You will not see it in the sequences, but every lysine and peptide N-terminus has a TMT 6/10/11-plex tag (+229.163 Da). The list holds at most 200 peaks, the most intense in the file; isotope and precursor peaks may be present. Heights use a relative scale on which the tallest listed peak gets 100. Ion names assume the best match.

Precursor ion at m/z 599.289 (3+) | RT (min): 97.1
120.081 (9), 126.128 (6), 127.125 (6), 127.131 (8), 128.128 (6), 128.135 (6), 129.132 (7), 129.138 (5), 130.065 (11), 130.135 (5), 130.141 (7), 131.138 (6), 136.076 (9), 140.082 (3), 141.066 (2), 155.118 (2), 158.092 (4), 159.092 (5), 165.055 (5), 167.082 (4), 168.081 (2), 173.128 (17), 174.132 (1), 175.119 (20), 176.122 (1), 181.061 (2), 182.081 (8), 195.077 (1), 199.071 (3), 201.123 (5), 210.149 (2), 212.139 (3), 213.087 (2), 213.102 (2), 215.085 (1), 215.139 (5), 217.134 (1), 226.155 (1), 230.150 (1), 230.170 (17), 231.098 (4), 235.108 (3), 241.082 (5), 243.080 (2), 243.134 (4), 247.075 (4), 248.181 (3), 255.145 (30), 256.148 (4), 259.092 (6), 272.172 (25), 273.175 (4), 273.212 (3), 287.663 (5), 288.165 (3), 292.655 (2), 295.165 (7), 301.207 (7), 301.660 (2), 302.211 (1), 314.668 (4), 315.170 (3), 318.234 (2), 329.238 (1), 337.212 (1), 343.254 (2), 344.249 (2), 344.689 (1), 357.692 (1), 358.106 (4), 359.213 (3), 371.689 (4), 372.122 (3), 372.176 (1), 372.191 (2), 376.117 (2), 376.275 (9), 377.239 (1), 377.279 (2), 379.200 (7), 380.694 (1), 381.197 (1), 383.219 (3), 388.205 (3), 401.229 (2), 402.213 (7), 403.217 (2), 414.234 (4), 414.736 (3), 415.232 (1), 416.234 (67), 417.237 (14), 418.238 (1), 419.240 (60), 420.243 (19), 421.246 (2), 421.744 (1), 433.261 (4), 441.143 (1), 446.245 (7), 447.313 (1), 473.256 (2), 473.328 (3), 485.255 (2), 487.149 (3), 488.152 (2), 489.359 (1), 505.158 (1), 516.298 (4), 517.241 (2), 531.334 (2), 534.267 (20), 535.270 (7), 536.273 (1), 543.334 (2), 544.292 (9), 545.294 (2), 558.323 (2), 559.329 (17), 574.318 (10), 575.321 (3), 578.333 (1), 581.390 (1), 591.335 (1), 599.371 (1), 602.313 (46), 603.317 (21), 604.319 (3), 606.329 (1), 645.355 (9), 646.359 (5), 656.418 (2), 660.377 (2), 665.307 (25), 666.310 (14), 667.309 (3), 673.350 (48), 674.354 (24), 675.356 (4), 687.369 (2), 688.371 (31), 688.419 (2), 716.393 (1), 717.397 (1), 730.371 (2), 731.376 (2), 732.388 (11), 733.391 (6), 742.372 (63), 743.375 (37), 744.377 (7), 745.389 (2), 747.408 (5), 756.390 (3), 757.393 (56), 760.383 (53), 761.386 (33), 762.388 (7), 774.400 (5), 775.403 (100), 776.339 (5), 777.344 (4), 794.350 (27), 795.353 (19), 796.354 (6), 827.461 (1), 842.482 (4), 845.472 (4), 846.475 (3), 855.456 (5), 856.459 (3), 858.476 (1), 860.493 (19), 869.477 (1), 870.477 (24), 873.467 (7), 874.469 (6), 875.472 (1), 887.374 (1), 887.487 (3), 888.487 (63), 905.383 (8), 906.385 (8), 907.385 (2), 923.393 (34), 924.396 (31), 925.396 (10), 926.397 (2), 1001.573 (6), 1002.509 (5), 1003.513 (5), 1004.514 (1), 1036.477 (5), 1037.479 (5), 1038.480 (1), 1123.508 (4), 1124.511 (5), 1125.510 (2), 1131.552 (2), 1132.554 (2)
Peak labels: 175.119 y1 +R, 272.172 y2 +P, 419.240 y3 +F, 534.267 y4 +D, 665.307 y5 +M, 794.350 y6 +E, 923.393 y7 +E, 1036.477 y8 +I, 1123.508 y9 +S, 301.207 b1 +A, 416.234 b2 +D, 602.313 b3 +W, 673.350 b4 +A, 760.383 b5 +S, 873.467 b6 +I, 1002.509 b7 +E, 1131.552 b8 +E, 158.092 y1-NH3, 255.145 y2-NH3, 401.229 y3-H2O, 402.213 y3-NH3, 517.241 y4-NH3, 776.339 y6-H2O, 905.383 y7-H2O, 742.372 b5-H2O, 855.456 b6-H2O, 273.212 a1, 574.318 a3, 645.355 a4, 732.388 a5, 845.472 a6, 173.128 int SI-CO, 201.123 int SI, 215.139 int IE-CO, 231.098 int EE-CO, 241.082 int EE-H2O, 243.134 int IE, 247.075 int MD, 259.092 int EE, 358.106 int EMD-H2O, 372.176 int IEE, 376.117 int EMD, 505.158 int EEMD, 120.081 F immonium, 159.092 W immonium, 230.170 cleaved tag, 126.128 reporter ion, 127.125 reporter ion, 127.131 reporter ion, 128.128 reporter ion, 128.135 reporter ion, 129.132 reporter ion, 129.138 reporter ion, 130.135 reporter ion, 130.141 reporter ion, 131.138 reporter ion, 174.132 int SI-CO M+1, 176.122 y1 M+1, 256.148 y2-NH3 M+1, 273.175 y2 M+1, 302.211 b1 M+1, 403.217 y3-NH3 M+1, 417.237 b2 M+1, 418.238 b2 M+2, 420.243 y3 M+1, 421.246 y3 M+2, 535.270 y4 M+1, 536.273 y4 M+2, 575.321 a3 M+1, 603.317 b3 M+1, 604.319 b3 M+2, 646.359 a4 M+1, 666.310 y5 M+1, 667.309 y5 M+2, 674.354 b4 M+1, 675.356 b4 M+2, 733.391 a5 M+1, 743.375 b5-H2O M+1, 744.377 b5-H2O M+2, 761.386 b5 M+1, 762.388 b5 M+2, 777.344 y6-H2O M+1, 795.353 y6 M+1, 796.354 y6 M+2, 846.475 a6 M+1, 856.459 b6-H2O M+1, 874.469 b6 M+1, 875.472 b6 M+2, 906.385 y7-H2O M+1, 907.385 y7-H2O M+2, 924.396 y7 M+1, 925.396 y7 M+2, 926.397 y7 M+3, 1003.513 b7 M+1, 1004.514 b7 M+2, 1037.479 y8 M+1, 1038.480 y8 M+2, 1124.511 y9 M+1, 1125.510 y9 M+2, 1132.554 b8 M+1
Best candidate: ADWASIEEMDFPR
P(correct): 0.99
Mods: only the fixed ones
Chemical formula: C77[13C]4H119N18[15N]O25S
Matched intensity: 66%
Backbone bonds with an ion: 12 of 12
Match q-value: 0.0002
Taxon: Drosophila melanogaster
Observed mass: 1794.845 Da

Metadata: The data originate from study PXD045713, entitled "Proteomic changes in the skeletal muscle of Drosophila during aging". Taxonomy: Drosophila melanogaster. Conditions of this sample: run type: fraction series; strain: w1118; material: thorax (skeletal muscle), male; mixed conditions: age 1 week and 8 weeks; fraction: 11. Protein digestion was performed with trypsin. The fragmentation method was HCD, and the measurements were made on Orbitrap Fusion.